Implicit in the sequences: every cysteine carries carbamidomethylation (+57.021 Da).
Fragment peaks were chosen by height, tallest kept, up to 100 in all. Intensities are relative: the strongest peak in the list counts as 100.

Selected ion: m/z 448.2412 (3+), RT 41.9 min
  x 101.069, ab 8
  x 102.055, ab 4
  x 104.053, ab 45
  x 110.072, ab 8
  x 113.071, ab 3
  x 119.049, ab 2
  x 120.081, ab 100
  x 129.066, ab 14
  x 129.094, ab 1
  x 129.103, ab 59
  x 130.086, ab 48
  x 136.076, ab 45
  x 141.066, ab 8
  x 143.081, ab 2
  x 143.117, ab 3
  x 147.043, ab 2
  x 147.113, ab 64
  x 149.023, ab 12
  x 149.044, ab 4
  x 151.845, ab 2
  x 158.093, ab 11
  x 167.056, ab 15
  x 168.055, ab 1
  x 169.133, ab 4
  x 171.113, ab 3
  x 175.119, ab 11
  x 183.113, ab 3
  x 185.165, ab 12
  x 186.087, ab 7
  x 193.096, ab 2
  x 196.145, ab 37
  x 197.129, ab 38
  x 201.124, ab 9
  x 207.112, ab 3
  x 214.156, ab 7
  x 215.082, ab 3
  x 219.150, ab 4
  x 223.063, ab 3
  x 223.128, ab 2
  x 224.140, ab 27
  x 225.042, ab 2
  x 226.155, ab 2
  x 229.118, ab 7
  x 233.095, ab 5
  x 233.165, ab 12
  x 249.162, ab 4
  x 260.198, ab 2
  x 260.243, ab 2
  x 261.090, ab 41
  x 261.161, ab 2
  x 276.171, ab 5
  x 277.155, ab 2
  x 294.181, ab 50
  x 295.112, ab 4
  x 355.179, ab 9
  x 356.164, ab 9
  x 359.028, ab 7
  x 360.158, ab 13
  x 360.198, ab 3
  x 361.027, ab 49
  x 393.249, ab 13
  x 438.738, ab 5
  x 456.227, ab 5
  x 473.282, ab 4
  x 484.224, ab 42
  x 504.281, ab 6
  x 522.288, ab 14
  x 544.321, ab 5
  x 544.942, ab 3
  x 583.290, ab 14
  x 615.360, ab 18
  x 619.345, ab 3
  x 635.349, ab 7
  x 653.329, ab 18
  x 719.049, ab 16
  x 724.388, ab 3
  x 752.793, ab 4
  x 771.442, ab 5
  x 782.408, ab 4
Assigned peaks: 175.12 (y1); 360.20 (y3); 473.28 (y4); 544.32 (y5); 615.36 (y6); 771.44 (y8); 186.09 (b2); 158.09 (a2)
Leading candidate: NAASDIGVAALNAR
Posterior probability: 90%
Competing matches: none in contention
Molecular formula: C55H95N19O20 | Monoisotopic mass: 1341.7001 Da | Mass error: +1.3 ppm | Protein: Formiminotransferase-cyclodeaminase (TPE_0399, S5ZS57) | Protein positions: 147-160 | Stretches of unproven order: N1-A2, A3-I6, G7-V8, N12-A13

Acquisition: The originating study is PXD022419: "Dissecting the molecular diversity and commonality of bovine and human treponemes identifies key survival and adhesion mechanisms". The sample: organism: Treponema pedis; material: cell pellet. Peptides were produced with trypsin as the protease. Acquired on Q Exactive.